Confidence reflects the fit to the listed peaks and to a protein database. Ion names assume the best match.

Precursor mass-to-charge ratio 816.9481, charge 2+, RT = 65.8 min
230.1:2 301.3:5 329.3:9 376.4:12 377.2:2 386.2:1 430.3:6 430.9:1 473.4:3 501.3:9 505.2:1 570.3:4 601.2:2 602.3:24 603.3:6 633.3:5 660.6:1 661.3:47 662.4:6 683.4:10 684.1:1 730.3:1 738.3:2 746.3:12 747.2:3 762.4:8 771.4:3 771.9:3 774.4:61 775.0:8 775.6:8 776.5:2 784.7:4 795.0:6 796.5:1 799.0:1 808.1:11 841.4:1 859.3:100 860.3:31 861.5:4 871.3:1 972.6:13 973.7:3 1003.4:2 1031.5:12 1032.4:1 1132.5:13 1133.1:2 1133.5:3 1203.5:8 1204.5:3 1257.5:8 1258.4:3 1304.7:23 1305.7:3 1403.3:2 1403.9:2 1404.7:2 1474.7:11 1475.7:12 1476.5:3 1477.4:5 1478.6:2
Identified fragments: 859.3 y5, 774.4 b5, 661.3 b4, 860.3 y5 M+1, 602.3 y3, 1304.7 y9, 972.6 y6, 1132.5 y7, 1031.5 b7, 376.4 y1, 746.3 a5, 808.1 precursor-H2O++, 329.3 b1, 501.3 b3, 1203.5 y8, 1257.5 b9, 762.4 y4, 662.4 b4 M+1, 430.3 b2, 603.3 y3 M+1, 301.3 a1, 633.3 a4, 1305.7 y9 M+1, 1258.4 b9 M+1, 973.7 y6 M+1, 1204.5 y8 M+1, 473.4 a3, 377.2 y1 M+1, 1032.4 b7 M+1, 841.4 y5-H2O, 505.2 y2
Shortlist: {"[+229.1629]-VTAC[+57.0215]IPC[+57.0215]PEK[+229.1629]": 0.99}
Mods: a TMT 6/10/11-plex tag on the N-terminus, carbamidomethylation on C4, carbamidomethylation on C7 and a TMT 6/10/11-plex tag on K10
Chemical formula: C65[13C]8H123N15[15N]2O20S2
Error: +2.2 ppm
Intensity explained: 79%
Cleavages seen: 9 of 9
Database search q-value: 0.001

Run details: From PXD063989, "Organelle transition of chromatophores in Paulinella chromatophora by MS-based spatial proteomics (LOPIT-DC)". Organism(s): Paulinella chromatophora. The protease here was trypsin. Setup: Orbitrap Fusion Lumos, CID. Fragments were measured at unit resolution, so match them within 0.5 m/z.